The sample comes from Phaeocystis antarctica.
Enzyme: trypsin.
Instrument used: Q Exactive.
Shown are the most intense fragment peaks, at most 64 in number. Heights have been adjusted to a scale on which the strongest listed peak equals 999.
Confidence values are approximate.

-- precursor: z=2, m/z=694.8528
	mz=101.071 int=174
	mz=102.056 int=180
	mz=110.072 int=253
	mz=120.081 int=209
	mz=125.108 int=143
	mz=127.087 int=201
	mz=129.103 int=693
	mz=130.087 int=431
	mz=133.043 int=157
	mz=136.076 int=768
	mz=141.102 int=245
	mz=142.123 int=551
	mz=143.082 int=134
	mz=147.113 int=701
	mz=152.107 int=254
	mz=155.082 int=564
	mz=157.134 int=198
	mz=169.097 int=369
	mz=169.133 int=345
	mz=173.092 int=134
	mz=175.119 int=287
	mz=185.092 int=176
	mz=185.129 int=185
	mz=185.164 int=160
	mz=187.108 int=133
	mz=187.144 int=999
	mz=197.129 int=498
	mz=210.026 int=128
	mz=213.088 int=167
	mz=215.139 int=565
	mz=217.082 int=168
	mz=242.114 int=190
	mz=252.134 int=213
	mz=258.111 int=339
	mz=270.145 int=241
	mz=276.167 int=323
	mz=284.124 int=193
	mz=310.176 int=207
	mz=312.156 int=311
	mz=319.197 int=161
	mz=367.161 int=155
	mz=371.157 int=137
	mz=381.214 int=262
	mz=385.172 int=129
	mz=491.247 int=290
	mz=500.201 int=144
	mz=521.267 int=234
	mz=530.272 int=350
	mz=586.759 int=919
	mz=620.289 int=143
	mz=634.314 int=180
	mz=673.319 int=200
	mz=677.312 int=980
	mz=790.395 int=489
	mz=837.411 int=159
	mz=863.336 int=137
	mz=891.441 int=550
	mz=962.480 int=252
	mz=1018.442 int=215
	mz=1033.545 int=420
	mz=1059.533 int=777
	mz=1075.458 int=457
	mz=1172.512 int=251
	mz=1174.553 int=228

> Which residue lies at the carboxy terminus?
Lysine, i.e. K.

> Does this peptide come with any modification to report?
No, none.

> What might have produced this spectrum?
LTDPATLGEGDTAK (prob. 99%)

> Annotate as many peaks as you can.
102.056 → E immonium
129.103 → y1-H2O+
130.087 → y1-NH3+
147.113 → y1+
187.144 → a2+
197.129 → b2-H2O+
215.139 → b2+
252.134 → PAT-H2O internal
270.145 → PAT internal
284.124 → DPA internal
312.156 → b3-H2O+
319.197 → y3+
385.172 → TDPA internal
491.247 → y5+
521.267 → y11-H2O++
530.272 → y11++
620.289 → y6+
677.312 → y7+
790.395 → y8+
891.441 → y9+
962.480 → y10+
1059.533 → y11+
1174.553 → y12+